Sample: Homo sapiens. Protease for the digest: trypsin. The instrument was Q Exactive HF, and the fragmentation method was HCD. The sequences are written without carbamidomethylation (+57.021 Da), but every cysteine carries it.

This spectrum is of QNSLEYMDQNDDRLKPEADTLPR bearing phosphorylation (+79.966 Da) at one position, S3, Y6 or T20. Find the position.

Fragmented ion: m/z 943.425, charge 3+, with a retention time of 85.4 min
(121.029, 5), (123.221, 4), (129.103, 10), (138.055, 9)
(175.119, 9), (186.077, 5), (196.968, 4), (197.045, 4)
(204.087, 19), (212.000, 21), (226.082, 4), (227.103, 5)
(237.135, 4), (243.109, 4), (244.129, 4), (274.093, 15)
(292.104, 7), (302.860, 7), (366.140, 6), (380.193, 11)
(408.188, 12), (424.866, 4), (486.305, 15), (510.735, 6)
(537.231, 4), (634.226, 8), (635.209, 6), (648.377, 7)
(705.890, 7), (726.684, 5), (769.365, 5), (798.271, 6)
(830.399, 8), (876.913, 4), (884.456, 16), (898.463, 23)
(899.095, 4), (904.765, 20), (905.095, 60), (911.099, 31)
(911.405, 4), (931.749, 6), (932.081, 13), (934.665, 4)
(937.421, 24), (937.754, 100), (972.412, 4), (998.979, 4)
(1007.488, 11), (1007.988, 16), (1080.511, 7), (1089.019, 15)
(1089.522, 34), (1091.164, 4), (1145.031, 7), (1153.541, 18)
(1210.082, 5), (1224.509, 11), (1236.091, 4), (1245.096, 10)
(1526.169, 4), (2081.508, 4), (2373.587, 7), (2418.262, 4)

Ion evidence (y18^2+ at 1089.019, y19^2+ at 1153.541 and y20^2+ at 1210.082) fits S3, not Y6. When tested against y15^2+ at 884.456, y8 at 898.463 and y19^2+ at 1153.541, the placement at S3 holds and the placement at T20 does not. Site assignment: S3 (QNS(+79.97)LEYMDQNDDRLKPEADTLPR).

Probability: 99%
Assignments: y1 (175.119) | y4 (486.305) | y8 (898.463) | y11^2+ (648.377) | y12^2+ (705.890) | y15^2+ (884.456) | y17^2+ (1007.488) | y18^2+ (1089.019) | y19^2+ (1153.541) | y20^2+ (1210.082) | b2 (243.109) | y17-NH3^2+ (998.979) | y18-NH3^2+ (1080.511) | y19-NH3^2+ (1145.031) | b2-NH3 (226.082) | b5-H2O (634.226) | b5-NH3 (635.209) | b6-NH3 (798.271) | p-H2O^3+ (937.421) | p-NH3^3+ (937.754) | internal PE (227.103) | y17^2+ iso1 (1007.988) | y18^2+ iso1 (1089.522)